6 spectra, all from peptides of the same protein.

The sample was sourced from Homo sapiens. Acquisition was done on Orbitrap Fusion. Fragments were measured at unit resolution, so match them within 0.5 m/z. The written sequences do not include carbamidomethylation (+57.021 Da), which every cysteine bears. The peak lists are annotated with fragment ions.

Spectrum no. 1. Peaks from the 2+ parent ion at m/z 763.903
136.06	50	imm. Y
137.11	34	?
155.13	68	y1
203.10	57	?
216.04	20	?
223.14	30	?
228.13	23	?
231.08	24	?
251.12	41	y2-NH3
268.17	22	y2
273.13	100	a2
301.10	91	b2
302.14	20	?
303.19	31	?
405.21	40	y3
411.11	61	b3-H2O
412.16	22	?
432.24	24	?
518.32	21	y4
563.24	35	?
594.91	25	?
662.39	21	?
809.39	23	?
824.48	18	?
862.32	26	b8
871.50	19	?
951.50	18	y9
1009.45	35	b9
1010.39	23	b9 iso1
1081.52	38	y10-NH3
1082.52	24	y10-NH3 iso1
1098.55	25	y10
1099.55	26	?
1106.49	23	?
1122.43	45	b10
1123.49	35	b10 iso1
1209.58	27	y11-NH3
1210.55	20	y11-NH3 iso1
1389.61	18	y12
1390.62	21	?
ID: HYQFASGAFLHIK(+8)
Confidence: confident

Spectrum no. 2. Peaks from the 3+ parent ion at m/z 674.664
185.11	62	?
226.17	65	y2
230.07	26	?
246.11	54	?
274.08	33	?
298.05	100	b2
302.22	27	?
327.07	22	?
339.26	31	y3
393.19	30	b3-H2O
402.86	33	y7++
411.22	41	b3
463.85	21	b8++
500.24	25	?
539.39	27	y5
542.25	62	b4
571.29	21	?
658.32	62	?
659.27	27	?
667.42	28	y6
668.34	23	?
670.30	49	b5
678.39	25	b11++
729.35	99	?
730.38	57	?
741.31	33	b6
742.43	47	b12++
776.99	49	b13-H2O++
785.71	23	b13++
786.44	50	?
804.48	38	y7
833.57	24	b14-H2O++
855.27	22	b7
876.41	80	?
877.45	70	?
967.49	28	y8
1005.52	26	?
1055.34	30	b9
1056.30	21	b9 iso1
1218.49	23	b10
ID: HCIMQANAEYHQSILAK(+8)
Confidence: confident

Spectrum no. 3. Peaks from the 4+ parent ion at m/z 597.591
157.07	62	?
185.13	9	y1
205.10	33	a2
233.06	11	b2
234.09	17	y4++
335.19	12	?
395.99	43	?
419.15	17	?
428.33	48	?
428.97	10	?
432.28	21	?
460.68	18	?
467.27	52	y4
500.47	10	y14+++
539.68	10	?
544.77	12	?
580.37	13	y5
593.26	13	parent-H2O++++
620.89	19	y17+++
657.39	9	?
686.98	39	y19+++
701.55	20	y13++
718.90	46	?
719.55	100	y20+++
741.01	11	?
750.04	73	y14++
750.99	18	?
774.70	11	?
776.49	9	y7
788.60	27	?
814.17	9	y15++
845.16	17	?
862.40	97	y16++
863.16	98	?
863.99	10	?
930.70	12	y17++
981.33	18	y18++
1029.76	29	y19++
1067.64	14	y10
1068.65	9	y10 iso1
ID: TMPPTK(+8)PQPPAR(+10)PPPPVLPANR(+10)
Confidence: confident

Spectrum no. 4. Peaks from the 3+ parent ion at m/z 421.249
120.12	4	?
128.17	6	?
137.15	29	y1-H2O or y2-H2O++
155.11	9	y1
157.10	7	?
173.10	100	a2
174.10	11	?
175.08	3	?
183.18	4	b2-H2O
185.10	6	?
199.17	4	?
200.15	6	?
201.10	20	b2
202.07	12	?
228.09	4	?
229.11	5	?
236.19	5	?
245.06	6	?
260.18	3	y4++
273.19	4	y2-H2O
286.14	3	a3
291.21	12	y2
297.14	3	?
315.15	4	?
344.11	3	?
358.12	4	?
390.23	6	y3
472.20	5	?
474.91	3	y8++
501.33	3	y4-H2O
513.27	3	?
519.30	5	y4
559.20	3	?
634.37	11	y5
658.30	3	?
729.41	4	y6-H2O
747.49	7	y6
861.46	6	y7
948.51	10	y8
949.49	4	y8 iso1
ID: SLLSNLDEVK(+8)K(+8)
Confidence: confident

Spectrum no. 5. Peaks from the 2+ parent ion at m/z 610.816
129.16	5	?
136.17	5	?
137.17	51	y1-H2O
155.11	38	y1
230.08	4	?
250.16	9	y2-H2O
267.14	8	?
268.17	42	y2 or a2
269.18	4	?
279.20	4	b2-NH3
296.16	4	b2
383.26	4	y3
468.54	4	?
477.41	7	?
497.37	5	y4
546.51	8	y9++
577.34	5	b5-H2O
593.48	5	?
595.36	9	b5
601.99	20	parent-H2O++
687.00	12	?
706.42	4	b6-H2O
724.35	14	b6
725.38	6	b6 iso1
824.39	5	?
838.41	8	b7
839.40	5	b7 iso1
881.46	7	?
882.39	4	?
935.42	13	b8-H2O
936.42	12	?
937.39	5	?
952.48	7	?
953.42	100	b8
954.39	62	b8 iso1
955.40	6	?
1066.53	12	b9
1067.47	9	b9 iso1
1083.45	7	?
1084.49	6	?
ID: ER(+10)EGLENDLK(+8)
Confidence: confident

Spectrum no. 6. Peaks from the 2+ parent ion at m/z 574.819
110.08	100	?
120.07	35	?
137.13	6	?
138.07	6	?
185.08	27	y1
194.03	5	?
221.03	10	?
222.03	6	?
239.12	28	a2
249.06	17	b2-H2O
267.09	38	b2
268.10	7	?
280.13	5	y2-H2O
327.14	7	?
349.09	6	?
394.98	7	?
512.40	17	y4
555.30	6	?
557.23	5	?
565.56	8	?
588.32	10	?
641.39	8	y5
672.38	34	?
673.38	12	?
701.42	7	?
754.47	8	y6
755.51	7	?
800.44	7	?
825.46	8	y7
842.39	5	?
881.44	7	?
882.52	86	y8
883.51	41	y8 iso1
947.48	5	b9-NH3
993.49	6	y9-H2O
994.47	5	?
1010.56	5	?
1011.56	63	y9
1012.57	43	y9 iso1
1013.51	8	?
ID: HEGALETLLR(+10)
Confidence: confident

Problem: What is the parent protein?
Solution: Programmed cell death 6-interacting protein (PDCD6IP, Q8WUM4).

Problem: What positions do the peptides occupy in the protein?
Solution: HEGALETLLR (61-70), HYQFASGAFLHIK (152-164), HCIMQANAEYHQSILAK (249-265), SLLSNLDEVKK (554-564), EREGLENDLK (565-574), TMPPTKPQPPARPPPPVLPANR (746-767).

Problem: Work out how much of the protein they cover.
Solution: They account for 83 of the protein's 868 residues (10%).